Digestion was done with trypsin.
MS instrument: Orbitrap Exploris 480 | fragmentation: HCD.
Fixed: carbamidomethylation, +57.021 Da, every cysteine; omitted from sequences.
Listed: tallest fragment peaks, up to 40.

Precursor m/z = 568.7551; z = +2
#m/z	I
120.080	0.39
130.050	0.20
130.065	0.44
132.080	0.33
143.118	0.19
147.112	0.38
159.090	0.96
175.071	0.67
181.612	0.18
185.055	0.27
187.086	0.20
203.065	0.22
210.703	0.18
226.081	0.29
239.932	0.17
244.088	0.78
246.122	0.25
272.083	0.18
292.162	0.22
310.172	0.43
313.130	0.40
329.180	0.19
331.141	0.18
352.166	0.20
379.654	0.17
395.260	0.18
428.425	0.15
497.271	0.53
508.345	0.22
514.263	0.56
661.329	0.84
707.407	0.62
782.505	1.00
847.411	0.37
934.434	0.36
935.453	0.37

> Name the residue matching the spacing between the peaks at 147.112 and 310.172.
That is a gap of 163.060, so it matches tyrosine (Y) (residue mass 163.063).

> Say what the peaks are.
y(1) +K at 147.112 | y(2) +Y at 310.172 | y(4) +GF at 514.263 | y(5) +F at 661.329 | y(6) +W at 847.411 | y(7) +S at 934.434 | b(2) +DS at 203.065 | y(2)-H2O at 292.162 | b(2)-H2O at 185.055 | b(3)-H2O at 272.083 | a(2) at 175.071 | int. FGF at 352.166 | imm F at 120.080 | imm W at 159.090

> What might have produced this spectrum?
DSSWFGFYK
Match confidence: 0.99

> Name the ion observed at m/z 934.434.
mz=934.434; ion=y(7); description=the last 7 residues (SWFGFYK), charge 1+

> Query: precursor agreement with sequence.
The calculated value is m/z 568.7560, and the resulting error is -1.6 ppm.

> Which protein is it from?
Palmitoyl-protein thioesterase 1 (ppt-1, Q20390), residues 231 to 239.